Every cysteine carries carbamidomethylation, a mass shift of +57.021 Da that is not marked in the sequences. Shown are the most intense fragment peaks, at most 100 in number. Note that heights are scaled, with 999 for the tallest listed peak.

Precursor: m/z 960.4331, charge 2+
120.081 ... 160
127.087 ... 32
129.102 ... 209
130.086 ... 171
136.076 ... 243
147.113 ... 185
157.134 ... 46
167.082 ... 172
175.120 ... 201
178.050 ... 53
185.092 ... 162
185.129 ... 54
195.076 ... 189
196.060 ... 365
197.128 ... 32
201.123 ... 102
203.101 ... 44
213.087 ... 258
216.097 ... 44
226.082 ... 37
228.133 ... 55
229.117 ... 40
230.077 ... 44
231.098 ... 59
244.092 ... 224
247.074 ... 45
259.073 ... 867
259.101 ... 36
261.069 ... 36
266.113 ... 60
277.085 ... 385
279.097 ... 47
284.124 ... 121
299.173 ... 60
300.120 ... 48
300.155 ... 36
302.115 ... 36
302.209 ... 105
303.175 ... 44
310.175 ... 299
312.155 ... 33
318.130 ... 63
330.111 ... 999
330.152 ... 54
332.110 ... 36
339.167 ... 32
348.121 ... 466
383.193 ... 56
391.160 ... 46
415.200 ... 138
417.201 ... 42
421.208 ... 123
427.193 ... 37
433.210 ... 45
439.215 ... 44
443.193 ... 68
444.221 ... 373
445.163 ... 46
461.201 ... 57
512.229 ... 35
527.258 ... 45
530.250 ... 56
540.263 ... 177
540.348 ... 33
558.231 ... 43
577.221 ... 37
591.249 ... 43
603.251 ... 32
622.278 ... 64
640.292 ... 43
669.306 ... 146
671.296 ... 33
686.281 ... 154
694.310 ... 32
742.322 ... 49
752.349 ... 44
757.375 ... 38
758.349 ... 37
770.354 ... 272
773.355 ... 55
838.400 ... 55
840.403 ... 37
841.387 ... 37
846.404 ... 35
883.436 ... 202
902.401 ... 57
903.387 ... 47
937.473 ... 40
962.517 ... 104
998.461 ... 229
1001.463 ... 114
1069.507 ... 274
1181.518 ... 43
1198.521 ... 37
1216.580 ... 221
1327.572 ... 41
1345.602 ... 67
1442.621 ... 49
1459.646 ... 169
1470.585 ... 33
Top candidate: EM[Oxidation]ALNEFADLTETEYK - confident
Modified residues: oxidation on M2
Chemical formula: C83H126N18O32S
Backbone bonds with an ion: 14 of 15
Protein match: Cathepsin propeptide inhibitor domain-containing protein (PTTT1_LOCUS478, A0A8J9SWT6)
Residues: 82-97
Organism: Phaeodactylum tricornutum
Assigned peaks: imm. F 120.081; y1-H2O 129.102; y1-NH3 130.086; imm. Y 136.076; y1 147.113; internal-AL-CO 157.134; internal-AL 185.129; internal-DL-CO 201.123; internal-TE-CO 203.101; b2-CH4SO 213.087; internal-NE-CO 216.097; internal-NE-H2O 226.082; internal-LN 228.133; internal-DL 229.117; internal-TE 231.098; internal-NE 244.092; b2-H2O 259.073; b2 277.085; b3-CH4SO 284.124; internal-ALN 299.173; internal-ADL 300.155; y2 310.175; b3-H2O 330.111; b3 348.121; internal-NEF 391.160; y3-H2O 421.208; a4 433.210; y3 439.215; b4-H2O 443.193; b4 461.201; y4 540.263; b6-CH4SO 640.292; y5 669.306; b6-H2O 686.281; y6-H2O 752.349; y6 770.354; y7 883.436; y8 998.461; y9 1069.507; y10 1216.580; y11 1345.602; y12-NH3 1442.621; y12 1459.646

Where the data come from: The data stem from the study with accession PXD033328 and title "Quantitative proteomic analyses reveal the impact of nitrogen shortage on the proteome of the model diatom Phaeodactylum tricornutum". The sample under study is from Phaeodactylum tricornutum. The sample: strain: Pt1 CCMP2561; material: cells; time: 7 days. Proteins were subjected to digestion with trypsin. Acquired on Q Exactive HF with HCD.